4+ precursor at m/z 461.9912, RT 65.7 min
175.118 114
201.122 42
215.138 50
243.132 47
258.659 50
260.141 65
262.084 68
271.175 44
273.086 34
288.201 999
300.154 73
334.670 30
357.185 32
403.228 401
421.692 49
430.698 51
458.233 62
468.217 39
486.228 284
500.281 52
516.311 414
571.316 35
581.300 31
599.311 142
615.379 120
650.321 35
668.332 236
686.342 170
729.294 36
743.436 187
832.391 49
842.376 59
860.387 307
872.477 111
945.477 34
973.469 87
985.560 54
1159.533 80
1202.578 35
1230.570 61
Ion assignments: none
Call: no confident match

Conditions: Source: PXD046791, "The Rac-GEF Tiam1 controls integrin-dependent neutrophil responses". Organism: Mus musculus. Sample conditions: material: neutrophils; treatment: fMLP; bait GST-Rac1-G15A; extract: GST-Rac1-G15A pull-down, high-pH reversed-phase fractions. The proteins had been digested by trypsin. These are HCD spectra acquired on Orbitrap Fusion Lumos.